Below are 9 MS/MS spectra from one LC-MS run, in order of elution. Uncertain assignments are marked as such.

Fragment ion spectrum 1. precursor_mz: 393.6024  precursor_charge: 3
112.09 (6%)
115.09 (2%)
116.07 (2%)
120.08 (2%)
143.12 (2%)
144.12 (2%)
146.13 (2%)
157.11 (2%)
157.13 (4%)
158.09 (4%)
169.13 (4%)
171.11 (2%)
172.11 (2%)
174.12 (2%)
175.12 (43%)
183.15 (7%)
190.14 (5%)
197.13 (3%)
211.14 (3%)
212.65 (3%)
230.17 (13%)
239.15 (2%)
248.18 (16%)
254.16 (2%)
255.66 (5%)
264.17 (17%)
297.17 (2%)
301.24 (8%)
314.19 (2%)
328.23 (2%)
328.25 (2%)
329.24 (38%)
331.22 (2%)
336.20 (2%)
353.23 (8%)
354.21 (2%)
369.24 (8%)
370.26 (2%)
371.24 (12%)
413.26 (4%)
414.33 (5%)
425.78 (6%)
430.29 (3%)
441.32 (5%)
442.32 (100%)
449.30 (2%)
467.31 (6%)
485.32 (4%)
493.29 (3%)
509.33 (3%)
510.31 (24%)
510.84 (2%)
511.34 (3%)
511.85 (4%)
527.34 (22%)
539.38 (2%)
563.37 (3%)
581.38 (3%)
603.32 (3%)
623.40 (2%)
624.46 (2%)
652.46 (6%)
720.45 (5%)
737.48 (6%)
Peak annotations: [(175.12, "y1"), (331.22, "y2"), (430.29, "y3"), (527.34, "y4"), (264.17, "y4²⁺"), (737.48, "y6"), (369.24, "y6²⁺"), (425.78, "y7²⁺"), (329.24, "b1"), (442.32, "b2"), (539.38, "b3"), (652.46, "b4"), (157.11, "y1-H2O"), (158.09, "y1-NH3"), (314.19, "y2-NH3"), (413.26, "y3-NH3"), (509.33, "y4-H2O"), (510.31, "y4-NH3"), (255.66, "y4-NH3²⁺"), (623.40, "y5-NH3"), (720.45, "y6-NH3"), (301.24, "a1"), (414.33, "a2"), (624.46, "a4"), (169.13, "int PV-CO"), (183.15, "int LP-CO"), (197.13, "int PV"), (211.14, "int LP"), (353.23, "int PVR"), (563.37, "int PLPVR"), (112.09, "immonium R-NH3"), (230.17, "whole tag")]
ID: [+229.1629]-VLPLPVRR - 0.99
Chemical formula: C52[13C]4H100N15[15N]O11 | Error: -0.7 ppm | Explained intensity: 77% | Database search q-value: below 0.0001 | Organism: Synechococcus elongatus

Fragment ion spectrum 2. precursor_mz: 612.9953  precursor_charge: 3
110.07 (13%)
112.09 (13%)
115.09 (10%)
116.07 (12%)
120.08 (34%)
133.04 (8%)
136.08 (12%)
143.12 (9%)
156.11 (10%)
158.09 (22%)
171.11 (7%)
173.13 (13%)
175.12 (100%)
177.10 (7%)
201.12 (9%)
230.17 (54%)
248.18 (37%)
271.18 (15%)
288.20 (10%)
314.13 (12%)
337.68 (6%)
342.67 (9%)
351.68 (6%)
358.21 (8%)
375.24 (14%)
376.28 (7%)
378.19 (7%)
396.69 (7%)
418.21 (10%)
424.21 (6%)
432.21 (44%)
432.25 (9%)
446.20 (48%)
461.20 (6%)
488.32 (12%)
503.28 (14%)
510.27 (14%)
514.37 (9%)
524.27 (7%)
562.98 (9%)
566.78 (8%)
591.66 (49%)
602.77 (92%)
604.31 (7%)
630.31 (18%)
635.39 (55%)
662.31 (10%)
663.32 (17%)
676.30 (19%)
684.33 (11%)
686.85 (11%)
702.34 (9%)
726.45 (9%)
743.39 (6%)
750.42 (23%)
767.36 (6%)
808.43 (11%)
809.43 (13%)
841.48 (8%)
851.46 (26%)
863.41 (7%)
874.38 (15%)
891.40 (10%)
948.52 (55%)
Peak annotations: [(175.12, "y1"), (288.20, "y2"), (514.37, "y4"), (432.25, "b2"), (503.28, "b3"), (663.32, "b4"), (524.27, "b7²⁺"), (662.31, "b9²⁺"), (158.09, "y1-NH3"), (271.18, "y2-NH3"), (726.45, "y6-CH4SO"), (841.48, "y7-CH4SO"), (591.66, "parent-CH4SO³⁺"), (112.09, "immonium R-NH3"), (133.04, "immonium C(cam)"), (230.17, "whole tag")]
ID: [+229.1629]-MAAC[+57.0215]LRDM[+15.9949]EIILR - 0.99
Chemical formula: C74[13C]4H138N21[15N]O22S3 | Error: +1.0 ppm | Explained intensity: 31% | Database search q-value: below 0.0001

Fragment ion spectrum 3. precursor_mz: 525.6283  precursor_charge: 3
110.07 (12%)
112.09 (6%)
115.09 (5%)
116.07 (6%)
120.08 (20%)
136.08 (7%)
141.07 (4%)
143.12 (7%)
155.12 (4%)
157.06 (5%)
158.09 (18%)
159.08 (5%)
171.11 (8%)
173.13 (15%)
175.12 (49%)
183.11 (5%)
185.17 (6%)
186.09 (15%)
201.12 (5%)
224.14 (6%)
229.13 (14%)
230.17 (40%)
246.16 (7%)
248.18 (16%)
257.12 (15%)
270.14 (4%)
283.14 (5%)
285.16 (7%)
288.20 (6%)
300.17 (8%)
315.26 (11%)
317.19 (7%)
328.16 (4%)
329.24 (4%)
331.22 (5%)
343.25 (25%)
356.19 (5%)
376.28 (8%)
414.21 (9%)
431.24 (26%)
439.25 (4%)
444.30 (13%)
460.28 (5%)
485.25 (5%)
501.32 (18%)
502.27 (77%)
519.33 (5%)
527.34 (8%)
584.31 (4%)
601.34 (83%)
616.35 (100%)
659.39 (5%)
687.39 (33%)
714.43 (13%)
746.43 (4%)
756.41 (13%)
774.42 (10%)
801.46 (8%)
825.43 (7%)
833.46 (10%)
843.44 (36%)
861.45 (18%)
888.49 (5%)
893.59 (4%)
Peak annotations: [(175.12, "y1"), (687.39, "y6"), (774.42, "y7"), (861.45, "y8"), (431.24, "y8²⁺"), (714.43, "b4"), (801.46, "b5"), (888.49, "b6"), (158.09, "y1-NH3"), (229.13, "y4-NH3²⁺"), (756.41, "y7-H2O"), (843.44, "y8-H2O"), (110.07, "immonium H"), (112.09, "immonium R-NH3"), (136.08, "immonium Y"), (230.17, "whole tag")]
ID: [+229.1629]-AYLHSSGREIGR - 0.35

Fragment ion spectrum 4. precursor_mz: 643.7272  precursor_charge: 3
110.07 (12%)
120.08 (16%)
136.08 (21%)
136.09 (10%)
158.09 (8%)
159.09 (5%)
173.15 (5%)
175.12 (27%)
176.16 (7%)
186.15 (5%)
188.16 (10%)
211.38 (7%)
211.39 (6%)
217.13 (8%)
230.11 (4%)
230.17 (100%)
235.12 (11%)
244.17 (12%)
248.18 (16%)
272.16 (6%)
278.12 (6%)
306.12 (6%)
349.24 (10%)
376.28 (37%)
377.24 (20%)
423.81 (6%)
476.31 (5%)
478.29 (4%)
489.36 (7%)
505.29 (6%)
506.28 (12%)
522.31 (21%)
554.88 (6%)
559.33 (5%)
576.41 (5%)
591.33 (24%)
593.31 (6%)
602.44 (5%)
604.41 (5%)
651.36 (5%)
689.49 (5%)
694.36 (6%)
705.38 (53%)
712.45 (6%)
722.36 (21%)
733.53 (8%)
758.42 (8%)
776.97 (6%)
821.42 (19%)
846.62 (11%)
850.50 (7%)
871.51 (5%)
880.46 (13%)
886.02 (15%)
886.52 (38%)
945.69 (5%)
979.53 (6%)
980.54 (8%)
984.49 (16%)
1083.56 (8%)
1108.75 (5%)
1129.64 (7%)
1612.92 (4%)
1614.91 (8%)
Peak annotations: [(376.28, "y1"), (733.53, "y2"), (846.62, "y3"), (423.81, "y3²⁺"), (945.69, "y4"), (1108.75, "y5"), (554.88, "y5²⁺"), (604.41, "y6²⁺"), (712.45, "y8²⁺"), (776.97, "y9²⁺"), (377.24, "b1"), (506.28, "b2"), (593.31, "b3"), (722.36, "b4"), (821.42, "b5"), (984.49, "b6"), (1083.56, "b7"), (349.24, "a1"), (478.29, "a2"), (694.36, "a4"), (120.08, "immonium F"), (136.08, "immonium Y"), (230.17, "whole tag")]
ID: [+229.1629]-FESEVYVLK[+229.1629]K[+229.1629] - 0.99
Chemical formula: C83[13C]12H152N15[15N]3O23 | Error: +0.3 ppm | Explained intensity: 45% | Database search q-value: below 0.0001 | Organism: Synechococcus elongatus
Likely co-fragmented peptide: [+229.1629]-FVDNPFVTQEPHIR (3+, m/z 643.35): y1 175.12, b2 476.31, y4 522.31, b3 591.33, y5 651.36, b4 705.38, y7 880.46, y8 979.53

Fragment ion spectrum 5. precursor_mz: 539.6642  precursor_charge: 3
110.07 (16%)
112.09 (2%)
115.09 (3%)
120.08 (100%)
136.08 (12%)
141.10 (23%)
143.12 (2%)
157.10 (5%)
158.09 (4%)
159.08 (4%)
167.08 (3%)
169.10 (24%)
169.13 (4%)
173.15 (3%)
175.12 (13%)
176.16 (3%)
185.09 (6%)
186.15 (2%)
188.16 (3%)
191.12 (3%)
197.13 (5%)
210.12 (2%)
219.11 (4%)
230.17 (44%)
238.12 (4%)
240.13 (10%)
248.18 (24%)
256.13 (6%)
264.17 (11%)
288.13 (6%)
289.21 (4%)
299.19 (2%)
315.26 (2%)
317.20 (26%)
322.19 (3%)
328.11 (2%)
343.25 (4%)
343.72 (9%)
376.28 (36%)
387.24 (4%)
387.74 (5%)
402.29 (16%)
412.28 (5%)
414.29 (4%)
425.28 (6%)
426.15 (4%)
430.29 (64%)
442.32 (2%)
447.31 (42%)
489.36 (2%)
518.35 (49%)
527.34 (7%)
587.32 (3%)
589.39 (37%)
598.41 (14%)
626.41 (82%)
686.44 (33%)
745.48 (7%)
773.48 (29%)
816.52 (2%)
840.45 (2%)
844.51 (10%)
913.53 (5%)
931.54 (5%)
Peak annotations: [(376.28, "y1"), (447.31, "y2"), (518.35, "y3"), (589.39, "y4"), (686.44, "y5"), (343.72, "y5²⁺"), (387.24, "y6²⁺"), (317.20, "b1"), (430.29, "b2"), (527.34, "b3"), (626.41, "b4"), (773.48, "b5"), (844.51, "b6"), (931.54, "b7"), (412.28, "b2-H2O"), (913.53, "b7-H2O"), (289.21, "a1"), (402.29, "a2"), (598.41, "a4"), (745.48, "a5"), (816.52, "a6"), (141.10, "int PA-CO"), (157.10, "int SP-CO"), (159.08, "int AS"), (167.08, "int SP-H2O"), (169.10, "int PA"), (169.13, "int PV-CO"), (185.09, "int SP"), (191.12, "int FA-CO"), (197.13, "int PV"), (219.11, "int FA"), (238.12, "int ASP-H2O"), (240.13, "int PAA"), (256.13, "int ASP"), (120.08, "immonium F"), (230.17, "whole tag")]
ID: [+229.1629]-SIPVFASPAAAK[+229.1629] - 0.99
Chemical formula: C70[13C]8H127N15[15N]2O19 | Error: +0.3 ppm | Explained intensity: 83% | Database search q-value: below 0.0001 | Organism: Synechococcus elongatus

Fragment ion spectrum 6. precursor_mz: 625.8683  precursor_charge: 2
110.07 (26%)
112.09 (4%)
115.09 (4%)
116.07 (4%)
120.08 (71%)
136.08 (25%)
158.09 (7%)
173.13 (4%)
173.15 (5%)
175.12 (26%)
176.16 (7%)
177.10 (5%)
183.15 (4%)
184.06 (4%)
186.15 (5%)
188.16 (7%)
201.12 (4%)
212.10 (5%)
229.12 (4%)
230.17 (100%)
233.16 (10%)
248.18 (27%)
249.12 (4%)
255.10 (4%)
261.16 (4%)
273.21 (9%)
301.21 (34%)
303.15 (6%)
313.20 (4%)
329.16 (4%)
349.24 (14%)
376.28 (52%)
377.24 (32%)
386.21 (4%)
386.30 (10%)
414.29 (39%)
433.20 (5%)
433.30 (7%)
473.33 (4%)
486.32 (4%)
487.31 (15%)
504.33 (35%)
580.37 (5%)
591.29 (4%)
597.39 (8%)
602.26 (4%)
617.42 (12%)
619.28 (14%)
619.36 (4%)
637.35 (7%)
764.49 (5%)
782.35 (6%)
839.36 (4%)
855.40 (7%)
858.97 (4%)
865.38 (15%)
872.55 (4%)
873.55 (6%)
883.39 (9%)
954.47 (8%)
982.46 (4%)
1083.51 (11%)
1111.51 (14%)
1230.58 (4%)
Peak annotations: [(175.12, "y1"), (377.24, "b1"), (619.36, "b3"), (158.09, "y1-NH3"), (349.24, "a1"), (112.09, "immonium R-NH3"), (120.08, "immonium F"), (230.17, "whole tag")]
ID: [+229.1629]-FLEVSSLAR - 0.90
Chemical formula: C54[13C]4H96N13[15N]O16 | Error: -1.0 ppm | Explained intensity: 32% | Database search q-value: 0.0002

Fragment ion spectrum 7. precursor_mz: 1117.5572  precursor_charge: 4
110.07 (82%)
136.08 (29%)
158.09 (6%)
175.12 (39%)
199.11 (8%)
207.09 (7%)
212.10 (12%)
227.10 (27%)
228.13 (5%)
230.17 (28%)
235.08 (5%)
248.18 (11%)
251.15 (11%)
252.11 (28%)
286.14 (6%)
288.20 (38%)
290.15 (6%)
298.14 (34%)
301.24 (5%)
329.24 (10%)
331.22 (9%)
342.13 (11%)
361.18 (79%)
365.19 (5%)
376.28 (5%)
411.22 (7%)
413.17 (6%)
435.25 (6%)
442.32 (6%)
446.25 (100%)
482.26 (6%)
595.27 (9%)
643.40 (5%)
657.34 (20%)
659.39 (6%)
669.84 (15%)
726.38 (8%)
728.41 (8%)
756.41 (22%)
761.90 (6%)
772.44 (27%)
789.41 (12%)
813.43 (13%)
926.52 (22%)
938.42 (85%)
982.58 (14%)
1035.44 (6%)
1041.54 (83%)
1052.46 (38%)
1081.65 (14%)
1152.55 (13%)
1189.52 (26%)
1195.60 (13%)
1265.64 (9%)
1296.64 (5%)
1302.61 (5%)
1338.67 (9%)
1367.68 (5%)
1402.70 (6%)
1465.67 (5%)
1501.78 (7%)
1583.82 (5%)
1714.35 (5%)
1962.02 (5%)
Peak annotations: [(175.12, "y1"), (361.18, "y3"), (938.42, "y8"), (1052.46, "y9"), (1189.52, "y10"), (595.27, "y10²⁺"), (1302.61, "y11"), (1465.67, "y12"), (331.22, "b1"), (446.25, "b2"), (657.34, "b4"), (756.41, "b5"), (813.43, "b6"), (926.52, "b7"), (1041.54, "b8"), (1338.67, "b11"), (1501.78, "b27²⁺"), (158.09, "y1-NH3"), (1035.44, "y9-NH3"), (728.41, "a5"), (199.11, "int TP"), (212.10, "int PN"), (227.10, "int PE"), (251.15, "int LH"), (252.11, "int HN"), (286.14, "int GLD"), (298.14, "int PEA"), (342.13, "int DPE"), (365.19, "int LHN"), (411.22, "int PEAL"), (413.17, "int DPEA"), (482.26, "int PEALA"), (110.07, "immonium H"), (136.08, "immonium Y"), (230.17, "whole tag")]
ID: [+229.1629]-TDPNVGLDPEALALATPPRDSVESLVDYLHNPTTYDGER - 0.90
Chemical formula: C192[13C]4H305N50[15N]O68 | Error: -1.9 ppm | Explained intensity: 76% | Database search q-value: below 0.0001 | Organism: Synechococcus elongatus

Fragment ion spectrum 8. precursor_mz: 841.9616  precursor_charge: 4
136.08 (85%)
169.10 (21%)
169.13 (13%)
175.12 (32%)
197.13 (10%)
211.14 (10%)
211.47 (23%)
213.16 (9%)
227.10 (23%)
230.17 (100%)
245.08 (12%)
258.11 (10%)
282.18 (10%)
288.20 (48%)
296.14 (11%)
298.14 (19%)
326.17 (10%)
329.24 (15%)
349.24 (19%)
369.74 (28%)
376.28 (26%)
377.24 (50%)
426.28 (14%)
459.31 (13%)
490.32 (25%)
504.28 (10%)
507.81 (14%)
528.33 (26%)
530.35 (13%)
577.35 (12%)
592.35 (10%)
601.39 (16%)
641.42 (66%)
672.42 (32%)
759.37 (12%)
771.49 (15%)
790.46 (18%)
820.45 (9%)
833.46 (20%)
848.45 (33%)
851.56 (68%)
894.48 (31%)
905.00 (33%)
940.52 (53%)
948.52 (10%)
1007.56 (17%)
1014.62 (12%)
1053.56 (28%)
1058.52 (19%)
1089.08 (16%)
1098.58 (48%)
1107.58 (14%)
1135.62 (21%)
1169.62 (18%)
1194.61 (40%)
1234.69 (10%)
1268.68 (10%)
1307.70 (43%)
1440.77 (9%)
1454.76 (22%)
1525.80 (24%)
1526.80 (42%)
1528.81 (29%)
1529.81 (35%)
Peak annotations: [(175.12, "y1"), (288.20, "y2"), (1098.58, "y10"), (1169.62, "y11"), (1268.68, "y12"), (1440.77, "y14"), (905.00, "y18²⁺"), (528.33, "b3"), (641.42, "b4"), (851.56, "b6"), (1014.62, "b7"), (258.11, "int AAD"), (282.18, "int PAI"), (326.17, "int PVE"), (136.08, "immonium Y"), (230.17, "whole tag")]
ID: [+229.1629]-ALNLPLYAADEVGSPAITAVAPVEVAAEDIR - 0.90
Chemical formula: C148[13C]4H247N36[15N]O48 | Error: +1.3 ppm | Explained intensity: 37% | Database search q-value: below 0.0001 | Organism: Synechococcus elongatus
Likely co-fragmented peptide: [+229.1629]-FLSSTELQVAFGR (2+, m/z 842.46): b2 490.32, b3 577.35, y7 790.46, b6 894.48, b7 1007.56, y10 1107.58, b8 1135.62, y11 1194.61, b9 1234.69, y12 1307.70

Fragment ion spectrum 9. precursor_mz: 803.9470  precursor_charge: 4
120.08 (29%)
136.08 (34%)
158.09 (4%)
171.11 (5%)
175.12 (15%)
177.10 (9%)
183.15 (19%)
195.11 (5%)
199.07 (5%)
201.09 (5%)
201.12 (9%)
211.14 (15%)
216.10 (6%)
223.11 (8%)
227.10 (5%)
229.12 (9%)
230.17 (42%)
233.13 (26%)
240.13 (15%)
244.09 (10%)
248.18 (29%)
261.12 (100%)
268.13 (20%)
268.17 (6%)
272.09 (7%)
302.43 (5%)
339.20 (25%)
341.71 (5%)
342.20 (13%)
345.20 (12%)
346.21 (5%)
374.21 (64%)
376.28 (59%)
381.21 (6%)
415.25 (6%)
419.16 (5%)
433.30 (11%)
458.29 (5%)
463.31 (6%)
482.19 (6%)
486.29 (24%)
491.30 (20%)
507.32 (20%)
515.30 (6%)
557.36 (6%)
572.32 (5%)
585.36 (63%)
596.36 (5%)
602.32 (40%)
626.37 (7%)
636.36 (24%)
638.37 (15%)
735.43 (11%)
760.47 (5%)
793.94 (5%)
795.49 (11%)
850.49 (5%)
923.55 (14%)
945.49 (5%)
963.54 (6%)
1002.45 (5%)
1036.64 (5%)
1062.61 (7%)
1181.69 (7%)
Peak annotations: [(376.28, "y1"), (507.32, "y2"), (636.36, "y3"), (735.43, "y4"), (963.54, "y6"), (1062.61, "y7"), (415.25, "b2"), (486.29, "b3"), (585.36, "b4"), (795.49, "b6"), (923.55, "b7"), (1036.64, "b8"), (458.29, "a3"), (557.36, "a4"), (268.17, "int AVP"), (339.20, "int PIQ"), (342.20, "int LVE"), (120.08, "immonium F"), (230.17, "whole tag")]
ID: [+229.1629]-ANAVPIQIPIGAESDFQGIVDLVEMK[+229.1629] - 0.90
Chemical formula: C139[13C]8H240N32[15N]2O43S | Error: +0.6 ppm | Explained intensity: 38% | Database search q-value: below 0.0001 | Organism: Synechococcus elongatus

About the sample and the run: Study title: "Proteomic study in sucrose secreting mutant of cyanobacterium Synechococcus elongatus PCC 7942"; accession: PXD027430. The sample was taken from Synechococcus elongatus PCC 7942 = FACHB-805. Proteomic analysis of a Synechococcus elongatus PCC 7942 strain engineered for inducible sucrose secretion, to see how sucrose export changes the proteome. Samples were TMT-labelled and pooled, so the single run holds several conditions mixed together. Protein pellets digested with trypsin in ammonium bicarbonate/trifluoroethanol after TCEP/iodoacetamide; C18 StageTip cleanup; TMT labelling, pooled, SepPak cleanup; nanoLC C18 125 min gradient; Q Exactive HF-X, top-10 HCD. Experimental condition: strain: PCC 7942. enzyme=trypsin.